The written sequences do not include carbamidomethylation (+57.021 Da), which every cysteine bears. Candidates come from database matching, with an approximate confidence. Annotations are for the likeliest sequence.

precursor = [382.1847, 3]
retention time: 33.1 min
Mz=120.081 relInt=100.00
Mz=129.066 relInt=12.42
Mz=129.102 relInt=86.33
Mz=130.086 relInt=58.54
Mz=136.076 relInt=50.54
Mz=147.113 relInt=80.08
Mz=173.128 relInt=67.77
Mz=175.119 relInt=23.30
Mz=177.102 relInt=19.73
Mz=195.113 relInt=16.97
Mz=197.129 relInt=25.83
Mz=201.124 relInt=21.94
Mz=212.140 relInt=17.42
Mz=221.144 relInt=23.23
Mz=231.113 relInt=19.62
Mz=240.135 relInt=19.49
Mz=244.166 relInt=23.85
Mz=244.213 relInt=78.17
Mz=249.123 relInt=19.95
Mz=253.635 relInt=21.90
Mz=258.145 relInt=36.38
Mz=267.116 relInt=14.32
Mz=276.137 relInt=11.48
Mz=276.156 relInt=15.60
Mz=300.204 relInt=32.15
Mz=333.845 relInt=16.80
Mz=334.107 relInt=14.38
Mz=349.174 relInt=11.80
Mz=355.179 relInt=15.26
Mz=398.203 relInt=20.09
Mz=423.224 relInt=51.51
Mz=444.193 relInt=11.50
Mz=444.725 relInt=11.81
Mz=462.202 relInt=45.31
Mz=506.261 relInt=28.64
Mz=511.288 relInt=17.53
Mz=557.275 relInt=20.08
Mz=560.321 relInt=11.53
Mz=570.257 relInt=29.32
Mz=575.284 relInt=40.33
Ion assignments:
y(1) 147.11
y(2) 276.16
y(3) 423.22
y(4) 570.26
b(2) 276.14
b(4) 462.20
b(5) 575.28
y(1)-H2O 129.10
y(1)-NH3 130.09
y(2)-H2O 258.15
y(4)-CH4SO 506.26
b(2)-CH4SO 212.14
b(4)-CH4SO 398.20
b(4)-H2O 444.19
b(5)-CH4SO 511.29
b(5)-H2O 557.28
M[+15.9949]GE internal 334.11
F immonium 120.08
Candidates, best first:
1. KM[+15.9949]GEIM[+15.9949]FEK [99%]
Mass error: +1.6 ppm
Backbone bonds with an ion: 6 of 8
Measured neutral mass: 1143.532 Da
Order taken from the database: K1-M2, G3-E4

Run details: In terms of species, the sample is from Entamoeba histolytica HM-1:IMSS. Conditions of this sample: strain: HM-1:IMSS; material: trophozoites; genotype: empty vector (pEhEx-HA mock); treatment: DSP crosslinking; medium: BIS medium; extract: anti-HA co-immunoprecipitation eluate. Protein digestion was performed with trypsin. Source instrument: Orbitrap Fusion Lumos.